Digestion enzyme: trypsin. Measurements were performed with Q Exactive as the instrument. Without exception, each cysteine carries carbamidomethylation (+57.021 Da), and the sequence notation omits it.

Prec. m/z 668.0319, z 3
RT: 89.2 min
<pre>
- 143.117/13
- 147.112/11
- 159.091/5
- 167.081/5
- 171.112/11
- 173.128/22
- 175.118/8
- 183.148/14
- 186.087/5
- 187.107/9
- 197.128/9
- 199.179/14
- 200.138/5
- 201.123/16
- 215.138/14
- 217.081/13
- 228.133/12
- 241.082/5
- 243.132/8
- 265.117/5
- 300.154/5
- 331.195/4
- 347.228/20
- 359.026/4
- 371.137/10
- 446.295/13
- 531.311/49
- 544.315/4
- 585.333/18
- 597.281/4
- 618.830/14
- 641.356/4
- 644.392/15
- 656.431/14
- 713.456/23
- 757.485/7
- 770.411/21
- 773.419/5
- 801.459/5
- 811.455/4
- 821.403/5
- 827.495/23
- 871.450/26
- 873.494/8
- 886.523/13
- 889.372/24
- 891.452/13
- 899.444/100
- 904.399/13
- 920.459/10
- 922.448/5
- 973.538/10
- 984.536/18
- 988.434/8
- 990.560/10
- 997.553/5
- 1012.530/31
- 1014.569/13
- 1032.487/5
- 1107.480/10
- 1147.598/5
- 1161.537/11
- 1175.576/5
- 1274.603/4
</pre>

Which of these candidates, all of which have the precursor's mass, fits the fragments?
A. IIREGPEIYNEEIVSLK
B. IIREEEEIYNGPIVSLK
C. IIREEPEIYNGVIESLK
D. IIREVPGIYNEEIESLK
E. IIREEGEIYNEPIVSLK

B (IIREEEEIYNGPIVSLK).

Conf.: 0.99
Assigned peaks: y1 147.11; a2 199.18; y4-NH3++ 215.14; y3 347.23; y4 446.30; b5 641.36; y6 656.43; y7 713.46; b6 770.41; y8 827.50; a7 871.45; b7 899.44; y9-NH3 973.54; a8 984.54; y9 990.56; b8 1012.53; a9 1147.60; b9 1175.58